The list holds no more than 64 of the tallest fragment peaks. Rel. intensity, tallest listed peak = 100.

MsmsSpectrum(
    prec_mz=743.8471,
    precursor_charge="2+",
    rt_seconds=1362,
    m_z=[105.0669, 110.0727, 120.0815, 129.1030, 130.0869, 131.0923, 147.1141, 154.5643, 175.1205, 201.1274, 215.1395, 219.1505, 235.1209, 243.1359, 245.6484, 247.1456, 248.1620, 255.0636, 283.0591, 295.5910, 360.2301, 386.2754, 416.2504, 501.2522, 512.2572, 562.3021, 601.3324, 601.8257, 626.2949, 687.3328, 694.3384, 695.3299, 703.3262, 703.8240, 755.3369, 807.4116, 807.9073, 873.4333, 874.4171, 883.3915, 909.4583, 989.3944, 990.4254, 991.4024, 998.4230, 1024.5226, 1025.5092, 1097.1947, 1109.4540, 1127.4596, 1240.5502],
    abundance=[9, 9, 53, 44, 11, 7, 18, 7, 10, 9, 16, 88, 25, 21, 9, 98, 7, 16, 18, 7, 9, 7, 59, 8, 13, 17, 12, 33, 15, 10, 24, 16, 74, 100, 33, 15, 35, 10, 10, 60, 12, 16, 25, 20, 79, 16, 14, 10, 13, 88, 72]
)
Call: FVIEN[+0.9840]GAENYSSR 99%
PTMs: deamidation on N5
Formula: C64H95N17O24
Calculated mass: 1485.6736 Da
Precursor mass error: +4.1 ppm
Intensity explained: 46%
Bonds covered: 7 of 12
From protein: Transcription termination factor Rho (rho, A0A4V0YRD9)
Protein positions: 145-157
Observed mass: 1485.680 Da
Residues the ladder does not order: F1-V2, G6-A7, N9-S12
Fragment matches:
ion	m/z
F immonium	120.0815
y1	175.1205
internal-IE-CO	215.1395
a2	219.1505
internal-IE	243.1359
b2	247.1456
b3	360.2301
y5	626.2949
y6	755.3369
y8	883.3915
y9	998.4230
y10-H2O	1109.4540
y10	1127.4596
y11	1240.5502

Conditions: Sample details: material: cells; genotype: wild type; treatment: electron donor: ethanol; dose: 20 mM; medium: sulfate basal medium with cobalt and vitamin B12; time: mid-exponential phase. The peptides result from digestion with trypsin. Instrument = Orbitrap Exploris 480; fragmentation = HCD.